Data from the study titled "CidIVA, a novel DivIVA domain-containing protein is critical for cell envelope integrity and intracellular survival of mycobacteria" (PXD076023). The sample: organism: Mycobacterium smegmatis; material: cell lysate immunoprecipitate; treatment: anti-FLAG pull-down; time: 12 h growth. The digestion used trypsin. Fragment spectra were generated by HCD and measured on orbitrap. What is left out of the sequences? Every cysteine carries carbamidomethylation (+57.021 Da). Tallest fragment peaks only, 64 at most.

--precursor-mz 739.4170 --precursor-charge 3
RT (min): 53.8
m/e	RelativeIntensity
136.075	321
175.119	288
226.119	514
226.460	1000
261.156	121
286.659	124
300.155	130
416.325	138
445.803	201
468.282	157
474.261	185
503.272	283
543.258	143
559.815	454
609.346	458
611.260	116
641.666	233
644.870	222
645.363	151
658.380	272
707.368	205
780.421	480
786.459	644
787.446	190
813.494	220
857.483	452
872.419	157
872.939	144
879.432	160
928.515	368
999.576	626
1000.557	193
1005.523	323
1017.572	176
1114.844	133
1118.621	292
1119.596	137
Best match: APVVTSPQPQLVAAAGAALLADR
Reliability: fairly high
Modifications: none
Calculated mass: 2215.2325 Da
Error: -1.5 ppm
Bonds covered: 11 of 22
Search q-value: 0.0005
Precursor neutral mass: 2215.229 Da
Order taken from the database: A1-T5, S6-Q8, P9-Q10, G16-A17, A18-L19, L20-D22
Peak labels:
y8: 786.459
y11: 999.576
b8: 780.421
y9: 857.483
y10: 928.515
b10: 1005.523
b11: 1118.621
y1: 175.119
y6: 658.380
y4: 474.261
b5: 468.282
int. LAD: 300.155